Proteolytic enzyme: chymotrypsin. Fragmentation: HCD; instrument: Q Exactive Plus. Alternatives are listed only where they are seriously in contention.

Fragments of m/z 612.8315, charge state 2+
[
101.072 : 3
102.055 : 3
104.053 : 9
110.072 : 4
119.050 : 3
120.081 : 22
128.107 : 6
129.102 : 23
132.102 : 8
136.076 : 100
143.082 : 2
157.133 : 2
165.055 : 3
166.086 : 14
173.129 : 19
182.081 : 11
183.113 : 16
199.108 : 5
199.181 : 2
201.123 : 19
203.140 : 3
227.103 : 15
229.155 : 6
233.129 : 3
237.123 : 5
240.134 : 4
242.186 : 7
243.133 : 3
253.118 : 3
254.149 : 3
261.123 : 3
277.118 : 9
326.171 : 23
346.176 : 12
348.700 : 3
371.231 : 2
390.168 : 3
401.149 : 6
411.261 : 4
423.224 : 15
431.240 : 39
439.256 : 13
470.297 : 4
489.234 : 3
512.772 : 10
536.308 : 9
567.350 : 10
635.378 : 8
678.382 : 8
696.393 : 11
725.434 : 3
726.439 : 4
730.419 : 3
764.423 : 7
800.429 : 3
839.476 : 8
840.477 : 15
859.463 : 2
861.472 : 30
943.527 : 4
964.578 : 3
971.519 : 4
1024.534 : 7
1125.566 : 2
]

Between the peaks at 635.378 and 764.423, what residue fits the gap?
A difference of 129.045 is observed; it matches glutamate (E), residue mass 129.043.

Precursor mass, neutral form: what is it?
Result 1223.648 Da; calc: (m/z − 1.00728) × 2.

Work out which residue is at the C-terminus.
Residue: phenylalanine (F).

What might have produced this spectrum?
VTYPEVLKEF
Chance of being right: 99%

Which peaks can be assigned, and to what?
102.055 = immonium E, 120.081 = immonium F, 136.076 = immonium Y, 166.086 = y1, 173.129 = a2, 183.113 = b2-H2O, 199.108 = int(PE-CO), 201.123 = b2, 227.103 = int(PE), 233.129 = int(YP-CO), 242.186 = int(LK), 261.123 = int(YP), 277.118 = y2-H2O, 326.171 = int(PEV), 346.176 = b3-H2O, 371.231 = int(LKE), 390.168 = int(YPE), 423.224 = y3, 431.240 = y7 2+, 439.256 = int(PEVL), 470.297 = int(EVLK), 489.234 = int(YPEV), 512.772 = y8 2+, 536.308 = y4, 567.350 = int(PEVLK), 635.378 = y5, 696.393 = int(PEVLKE), 764.423 = y6, 861.472 = y7, 1024.534 = y8

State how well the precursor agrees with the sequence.
theoretical_mz=612.8292; error=+3.8 ppm.

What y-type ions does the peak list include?
y1, y3, y4, y5, y6, y7 and y8.

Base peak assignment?
m/z 136.076 represents immonium Y, namely the immonium ion of tyrosine.